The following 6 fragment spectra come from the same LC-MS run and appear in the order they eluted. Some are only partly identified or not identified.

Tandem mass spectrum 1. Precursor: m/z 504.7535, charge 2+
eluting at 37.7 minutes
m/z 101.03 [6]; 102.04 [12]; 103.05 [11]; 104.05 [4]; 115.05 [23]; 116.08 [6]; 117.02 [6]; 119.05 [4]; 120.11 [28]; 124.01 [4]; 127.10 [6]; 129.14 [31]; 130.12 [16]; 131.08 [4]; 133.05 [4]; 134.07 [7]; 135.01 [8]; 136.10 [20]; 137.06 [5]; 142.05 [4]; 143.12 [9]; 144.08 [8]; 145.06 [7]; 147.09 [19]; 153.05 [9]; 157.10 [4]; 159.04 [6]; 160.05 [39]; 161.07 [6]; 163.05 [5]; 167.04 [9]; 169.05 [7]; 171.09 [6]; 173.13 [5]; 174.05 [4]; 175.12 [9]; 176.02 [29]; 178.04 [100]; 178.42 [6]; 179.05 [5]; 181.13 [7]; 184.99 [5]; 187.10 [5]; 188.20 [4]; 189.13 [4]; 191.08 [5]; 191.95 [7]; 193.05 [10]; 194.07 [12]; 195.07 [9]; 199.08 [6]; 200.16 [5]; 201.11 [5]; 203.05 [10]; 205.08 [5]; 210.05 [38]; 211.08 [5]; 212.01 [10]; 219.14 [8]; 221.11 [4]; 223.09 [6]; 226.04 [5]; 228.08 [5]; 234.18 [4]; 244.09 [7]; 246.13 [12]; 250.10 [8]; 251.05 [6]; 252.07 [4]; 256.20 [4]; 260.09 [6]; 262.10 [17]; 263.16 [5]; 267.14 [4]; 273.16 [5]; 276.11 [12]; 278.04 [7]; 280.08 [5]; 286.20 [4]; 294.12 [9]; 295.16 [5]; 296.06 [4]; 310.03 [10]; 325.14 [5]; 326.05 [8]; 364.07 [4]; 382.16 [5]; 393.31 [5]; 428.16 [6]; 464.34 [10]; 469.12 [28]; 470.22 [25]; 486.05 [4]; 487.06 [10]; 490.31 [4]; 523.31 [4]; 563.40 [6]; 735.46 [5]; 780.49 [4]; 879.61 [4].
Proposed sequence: EGSGDVAFVK [90%]
Labelled peaks:
ion	m/z
y1-H2O	129.14
imm(F)	120.11
y1	147.09
a1	102.04
y2 or a3	246.13
y4	464.34
b2-H2O	169.05
a2	159.04
b5-H2O	428.16
y5	563.40
y3	393.31
b2	187.10

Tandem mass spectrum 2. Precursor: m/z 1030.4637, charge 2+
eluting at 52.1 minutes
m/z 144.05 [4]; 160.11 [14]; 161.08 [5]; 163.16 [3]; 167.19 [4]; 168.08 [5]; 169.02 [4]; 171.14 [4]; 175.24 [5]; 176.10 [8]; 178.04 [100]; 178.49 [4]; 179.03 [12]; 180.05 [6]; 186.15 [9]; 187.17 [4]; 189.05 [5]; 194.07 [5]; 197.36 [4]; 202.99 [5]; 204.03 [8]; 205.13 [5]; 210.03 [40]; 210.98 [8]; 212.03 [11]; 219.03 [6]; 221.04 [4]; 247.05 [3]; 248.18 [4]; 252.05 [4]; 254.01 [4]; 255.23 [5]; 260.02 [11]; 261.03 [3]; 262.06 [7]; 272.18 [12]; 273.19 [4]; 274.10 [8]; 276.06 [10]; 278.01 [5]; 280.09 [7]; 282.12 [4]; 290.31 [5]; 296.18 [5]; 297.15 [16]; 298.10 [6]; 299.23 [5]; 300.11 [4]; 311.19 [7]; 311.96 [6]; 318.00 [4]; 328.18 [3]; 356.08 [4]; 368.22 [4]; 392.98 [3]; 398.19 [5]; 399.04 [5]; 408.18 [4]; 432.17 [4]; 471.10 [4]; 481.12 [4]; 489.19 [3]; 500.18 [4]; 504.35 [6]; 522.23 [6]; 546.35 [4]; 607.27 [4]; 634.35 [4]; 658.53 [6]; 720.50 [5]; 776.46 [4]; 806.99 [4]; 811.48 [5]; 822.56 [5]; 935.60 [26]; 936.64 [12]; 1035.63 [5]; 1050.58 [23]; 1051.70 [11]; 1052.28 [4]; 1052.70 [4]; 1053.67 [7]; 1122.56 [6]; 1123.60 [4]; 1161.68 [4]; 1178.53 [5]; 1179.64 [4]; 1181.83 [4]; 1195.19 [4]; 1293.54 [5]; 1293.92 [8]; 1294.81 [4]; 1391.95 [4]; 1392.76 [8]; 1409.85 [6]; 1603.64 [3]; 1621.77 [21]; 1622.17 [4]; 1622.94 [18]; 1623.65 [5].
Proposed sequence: AAPAQPDGTESEWTDVETR [80%]
Labelled peaks:
ion	m/z
y14	1621.77
a3	212.03
y2	276.06
b4	311.19
y9	1122.56
y4	504.35
y6	720.50
y8	1035.63
y1	175.24
y9 isotope	1123.60
b7-NH3	634.35
y14-H2O	1603.64

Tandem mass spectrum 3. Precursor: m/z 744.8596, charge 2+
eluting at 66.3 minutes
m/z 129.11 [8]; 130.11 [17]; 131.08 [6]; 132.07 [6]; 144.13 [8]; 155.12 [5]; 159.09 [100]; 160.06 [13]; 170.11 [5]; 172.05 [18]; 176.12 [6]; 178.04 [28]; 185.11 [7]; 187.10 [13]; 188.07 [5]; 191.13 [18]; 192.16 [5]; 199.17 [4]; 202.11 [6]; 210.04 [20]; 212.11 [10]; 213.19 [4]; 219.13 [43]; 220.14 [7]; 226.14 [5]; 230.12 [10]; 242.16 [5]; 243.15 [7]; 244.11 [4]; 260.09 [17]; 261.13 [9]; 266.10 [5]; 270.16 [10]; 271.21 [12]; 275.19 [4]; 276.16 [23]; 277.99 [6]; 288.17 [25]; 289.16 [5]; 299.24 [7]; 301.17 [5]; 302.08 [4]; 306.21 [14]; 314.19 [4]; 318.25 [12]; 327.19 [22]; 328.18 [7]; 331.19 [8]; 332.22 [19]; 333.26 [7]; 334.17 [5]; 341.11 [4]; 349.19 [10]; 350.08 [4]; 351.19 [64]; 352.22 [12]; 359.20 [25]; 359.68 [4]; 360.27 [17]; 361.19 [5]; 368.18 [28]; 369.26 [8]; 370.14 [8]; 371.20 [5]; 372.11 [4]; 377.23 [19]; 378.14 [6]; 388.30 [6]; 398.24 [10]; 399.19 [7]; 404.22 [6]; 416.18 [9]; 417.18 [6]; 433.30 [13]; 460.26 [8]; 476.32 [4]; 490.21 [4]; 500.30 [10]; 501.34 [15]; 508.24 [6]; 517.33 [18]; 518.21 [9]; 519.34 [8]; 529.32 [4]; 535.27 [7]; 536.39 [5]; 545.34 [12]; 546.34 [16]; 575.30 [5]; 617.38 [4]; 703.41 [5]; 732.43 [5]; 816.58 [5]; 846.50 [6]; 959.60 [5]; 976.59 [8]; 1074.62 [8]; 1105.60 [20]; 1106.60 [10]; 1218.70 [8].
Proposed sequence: GNVLEC(cam)LQDGERV [90%]
Labelled peaks:
ion	m/z
y9	1105.60
b2	172.05
b3	271.21
y9 isotope	1106.60
y8	976.59
y10	1218.70
a2	144.13
y4	460.26
a3	243.15
y6	703.41
y5	575.30
b2-NH3	155.12

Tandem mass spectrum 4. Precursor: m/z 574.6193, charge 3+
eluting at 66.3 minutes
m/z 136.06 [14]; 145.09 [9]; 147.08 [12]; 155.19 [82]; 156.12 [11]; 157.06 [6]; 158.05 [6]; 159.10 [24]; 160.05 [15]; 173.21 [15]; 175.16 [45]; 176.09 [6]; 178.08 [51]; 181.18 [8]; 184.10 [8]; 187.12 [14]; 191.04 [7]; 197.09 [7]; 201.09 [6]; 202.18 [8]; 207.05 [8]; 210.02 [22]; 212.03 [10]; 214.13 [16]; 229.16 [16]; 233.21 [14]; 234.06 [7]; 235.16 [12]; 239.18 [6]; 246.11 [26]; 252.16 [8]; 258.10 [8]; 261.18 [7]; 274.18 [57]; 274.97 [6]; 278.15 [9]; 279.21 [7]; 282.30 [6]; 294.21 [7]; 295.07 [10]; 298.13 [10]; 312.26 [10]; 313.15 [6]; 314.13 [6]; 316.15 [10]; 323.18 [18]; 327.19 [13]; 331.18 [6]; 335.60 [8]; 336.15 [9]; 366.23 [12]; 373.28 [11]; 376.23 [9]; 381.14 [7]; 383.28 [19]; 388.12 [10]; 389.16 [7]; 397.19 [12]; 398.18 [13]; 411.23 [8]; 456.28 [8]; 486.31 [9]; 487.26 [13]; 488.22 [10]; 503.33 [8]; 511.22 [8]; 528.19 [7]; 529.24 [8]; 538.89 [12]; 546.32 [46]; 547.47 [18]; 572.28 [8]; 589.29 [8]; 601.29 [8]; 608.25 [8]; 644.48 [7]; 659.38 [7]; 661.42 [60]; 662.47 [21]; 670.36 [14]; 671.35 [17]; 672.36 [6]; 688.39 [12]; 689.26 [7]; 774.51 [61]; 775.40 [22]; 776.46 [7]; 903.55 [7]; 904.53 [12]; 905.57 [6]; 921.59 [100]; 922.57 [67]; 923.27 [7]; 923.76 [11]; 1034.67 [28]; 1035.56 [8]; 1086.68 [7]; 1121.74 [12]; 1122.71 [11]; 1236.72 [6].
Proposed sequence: (carb)-VMVNNSIFLDYAHR [90%]
Labelled peaks:
ion	m/z
y7	921.59
y7 isotope	922.57
y6	774.51
y5	661.42
b2	274.18
y4	546.32
y1	175.16
y8	1034.67
a2	246.11
y6 isotope	775.40
y5 isotope	662.47
y3	383.28
y4 isotope	547.47
b6-NH3	671.35
imm(Y)	136.06
b6-H2O or b11²⁺	670.36
b4	487.26
y3-NH3	366.23
y9	1121.74
b6	688.39
y7-NH3	904.53
b3	373.28
y9 isotope	1122.71
y2	312.26
b5	601.29
y4-NH3	529.24
y8 isotope	1035.56
y7-H2O	903.55
y2-H2O	294.21
b6-NH3 isotope	672.36
y7-NH3 isotope	905.57

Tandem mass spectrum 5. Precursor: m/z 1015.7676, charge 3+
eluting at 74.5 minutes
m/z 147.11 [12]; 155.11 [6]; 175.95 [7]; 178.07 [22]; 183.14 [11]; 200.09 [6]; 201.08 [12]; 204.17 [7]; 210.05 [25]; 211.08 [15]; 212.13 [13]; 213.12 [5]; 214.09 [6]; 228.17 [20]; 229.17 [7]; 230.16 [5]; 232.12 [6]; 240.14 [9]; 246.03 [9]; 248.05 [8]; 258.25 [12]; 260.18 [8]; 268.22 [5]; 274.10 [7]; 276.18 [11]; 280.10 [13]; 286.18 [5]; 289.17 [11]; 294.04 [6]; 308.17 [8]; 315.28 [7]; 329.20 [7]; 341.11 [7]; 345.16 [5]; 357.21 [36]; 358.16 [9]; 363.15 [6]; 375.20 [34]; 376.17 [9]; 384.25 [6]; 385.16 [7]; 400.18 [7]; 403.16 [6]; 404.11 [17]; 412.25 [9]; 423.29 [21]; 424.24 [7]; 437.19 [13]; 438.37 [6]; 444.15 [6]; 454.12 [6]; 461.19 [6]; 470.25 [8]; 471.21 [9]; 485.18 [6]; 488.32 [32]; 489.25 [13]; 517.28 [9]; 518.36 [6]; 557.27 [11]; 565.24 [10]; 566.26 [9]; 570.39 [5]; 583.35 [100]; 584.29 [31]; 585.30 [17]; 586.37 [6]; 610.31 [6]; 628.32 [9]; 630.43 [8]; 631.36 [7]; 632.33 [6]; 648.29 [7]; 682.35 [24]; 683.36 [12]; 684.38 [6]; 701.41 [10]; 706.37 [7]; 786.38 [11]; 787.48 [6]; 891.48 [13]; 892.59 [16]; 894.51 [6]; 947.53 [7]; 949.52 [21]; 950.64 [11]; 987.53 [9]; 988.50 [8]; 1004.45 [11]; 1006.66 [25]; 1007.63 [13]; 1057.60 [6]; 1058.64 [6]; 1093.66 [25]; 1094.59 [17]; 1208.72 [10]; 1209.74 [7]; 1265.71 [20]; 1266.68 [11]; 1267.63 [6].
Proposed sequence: (cam)-STELC(cam)AGDLAGGTDSC(cam)QGDSGGPLVC(cam)FEK [70%]
Labelled peaks:
ion	m/z
y4	583.35
b3-H2O	357.21
b3	375.20
b4	488.32
y4 isotope	584.29
y10	1093.66
y9	1006.66
y5	682.35
y8	949.52
y3	423.29
y12	1265.71
b2-H2O	228.17
y10 isotope	1094.59
y7	892.59
y9 isotope	1007.63
b8	891.48
b4 isotope	489.25
y1	147.11
y5 isotope	683.36
y2-H2O	258.25
b9	1004.45
y8 isotope	950.64
y2	276.18
y12 isotope	1266.68
y11	1208.72
b6-H2O	701.41
b3-H2O isotope	358.16
b3 isotope	376.17
b4-H2O	470.25
b5-H2O	630.43
y3 isotope	424.24
b5	648.29
y11 isotope	1209.74
b10-H2O	1057.60

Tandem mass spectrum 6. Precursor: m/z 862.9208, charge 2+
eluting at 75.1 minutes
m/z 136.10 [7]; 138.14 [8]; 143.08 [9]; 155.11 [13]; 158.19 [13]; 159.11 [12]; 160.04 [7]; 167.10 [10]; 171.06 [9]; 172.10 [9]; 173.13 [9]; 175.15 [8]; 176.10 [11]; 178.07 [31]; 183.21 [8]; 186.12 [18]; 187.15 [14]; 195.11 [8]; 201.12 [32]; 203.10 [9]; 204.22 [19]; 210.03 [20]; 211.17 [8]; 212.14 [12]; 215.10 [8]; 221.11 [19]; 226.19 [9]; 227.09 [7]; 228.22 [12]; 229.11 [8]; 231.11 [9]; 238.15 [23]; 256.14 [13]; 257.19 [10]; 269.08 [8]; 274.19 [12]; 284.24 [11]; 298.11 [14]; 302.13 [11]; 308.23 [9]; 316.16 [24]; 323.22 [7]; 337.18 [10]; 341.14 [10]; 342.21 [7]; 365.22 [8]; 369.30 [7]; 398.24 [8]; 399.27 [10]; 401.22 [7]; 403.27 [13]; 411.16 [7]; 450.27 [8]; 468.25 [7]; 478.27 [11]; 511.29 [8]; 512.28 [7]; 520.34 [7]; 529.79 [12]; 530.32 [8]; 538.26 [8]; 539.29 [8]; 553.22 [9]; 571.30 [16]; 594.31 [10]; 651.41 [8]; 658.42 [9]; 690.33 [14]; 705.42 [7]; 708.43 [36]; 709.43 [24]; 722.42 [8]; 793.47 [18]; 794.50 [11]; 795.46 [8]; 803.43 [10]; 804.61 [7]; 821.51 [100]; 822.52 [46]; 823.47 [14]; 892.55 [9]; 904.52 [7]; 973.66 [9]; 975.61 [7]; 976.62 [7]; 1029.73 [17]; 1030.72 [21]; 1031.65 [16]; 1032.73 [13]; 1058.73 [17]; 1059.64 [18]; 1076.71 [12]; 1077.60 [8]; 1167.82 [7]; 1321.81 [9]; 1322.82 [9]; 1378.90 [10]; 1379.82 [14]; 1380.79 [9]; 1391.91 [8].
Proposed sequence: AVGHLDDLPGTLSDLSD [99%]
Labelled peaks:
ion	m/z
b8	821.51
b8 isotope	822.52
b7	708.43
y2	221.11
b11-H2O	1058.73
b7-H2O	690.33
b3	228.22
b11	1076.71
b5	478.27
b8-H2O	803.43
a4	337.18
b2	171.06
y2-H2O	203.10
a2	143.08
b14	1391.91
b4	365.22
a5	450.27
b11 isotope	1077.60
b10	975.61
y9	904.52

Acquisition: The digestion used trypsin. Fragmentation was done with HCD. Fragment tolerance: 0.5 m/z.